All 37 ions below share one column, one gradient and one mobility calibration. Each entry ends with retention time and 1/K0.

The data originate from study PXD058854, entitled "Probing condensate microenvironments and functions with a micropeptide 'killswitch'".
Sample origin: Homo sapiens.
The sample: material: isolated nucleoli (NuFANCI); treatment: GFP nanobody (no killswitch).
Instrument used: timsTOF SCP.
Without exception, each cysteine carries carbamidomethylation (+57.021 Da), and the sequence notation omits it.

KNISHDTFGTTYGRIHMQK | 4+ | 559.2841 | 21.3 min | 0.810
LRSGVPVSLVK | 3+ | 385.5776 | 27.7 min | 0.726
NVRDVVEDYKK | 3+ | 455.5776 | 18.2 min | 0.743
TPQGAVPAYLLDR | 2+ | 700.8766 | 37.8 min | 0.973
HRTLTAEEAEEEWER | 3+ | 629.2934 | 24.2 min | 0.841
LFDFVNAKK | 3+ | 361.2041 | 32.5 min | 0.686
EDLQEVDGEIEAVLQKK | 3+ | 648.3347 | 48.0 min | 0.912
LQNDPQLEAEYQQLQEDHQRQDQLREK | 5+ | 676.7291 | 30.5 min | 0.864
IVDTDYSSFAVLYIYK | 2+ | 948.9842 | 53.2 min | 1.170
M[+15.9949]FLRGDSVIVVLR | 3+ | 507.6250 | 41.6 min | 0.823
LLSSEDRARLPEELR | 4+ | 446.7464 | 28.1 min | 0.794
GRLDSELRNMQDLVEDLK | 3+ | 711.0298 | 50.0 min | 0.889
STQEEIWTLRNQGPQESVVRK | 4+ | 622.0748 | 31.0 min | 0.878
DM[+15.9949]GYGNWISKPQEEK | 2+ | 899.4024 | 27.1 min | 1.089
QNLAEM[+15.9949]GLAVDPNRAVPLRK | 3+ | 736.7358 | 32.3 min | 0.929
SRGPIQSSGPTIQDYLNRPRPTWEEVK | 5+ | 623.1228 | 37.4 min | 0.933
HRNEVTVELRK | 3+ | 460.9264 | 13.6 min | 0.754
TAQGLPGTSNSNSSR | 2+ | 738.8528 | 14.6 min | 0.968
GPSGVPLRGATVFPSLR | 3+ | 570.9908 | 40.2 min | 0.838
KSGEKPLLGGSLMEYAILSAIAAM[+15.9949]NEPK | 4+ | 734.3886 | 59.4 min | 1.028
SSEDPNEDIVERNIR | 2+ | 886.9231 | 24.1 min | 1.094
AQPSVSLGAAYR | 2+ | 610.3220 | 26.8 min | 0.914
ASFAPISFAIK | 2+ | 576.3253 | 46.2 min | 0.900
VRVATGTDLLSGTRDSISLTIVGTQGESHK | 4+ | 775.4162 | 41.8 min | 1.036
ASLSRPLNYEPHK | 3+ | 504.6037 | 19.3 min | 0.774
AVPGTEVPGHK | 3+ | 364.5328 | 14.4 min | 0.697
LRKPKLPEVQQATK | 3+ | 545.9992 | 18.5 min | 0.842
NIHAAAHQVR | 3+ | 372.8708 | 10.8 min | 0.697
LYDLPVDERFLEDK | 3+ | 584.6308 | 43.1 min | 0.871
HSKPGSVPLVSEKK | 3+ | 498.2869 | 13.3 min | 0.829
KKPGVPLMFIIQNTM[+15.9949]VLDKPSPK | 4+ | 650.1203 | 46.3 min | 0.943
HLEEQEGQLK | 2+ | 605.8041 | 12.9 min | 0.901
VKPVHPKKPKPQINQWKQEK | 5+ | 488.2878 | 12.8 min | 0.831
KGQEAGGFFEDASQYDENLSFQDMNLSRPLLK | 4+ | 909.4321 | 50.5 min | 1.058
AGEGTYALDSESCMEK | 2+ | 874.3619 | 24.6 min | 1.074
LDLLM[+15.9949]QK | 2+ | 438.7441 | 28.1 min | 0.776
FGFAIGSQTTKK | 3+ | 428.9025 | 29.0 min | 0.774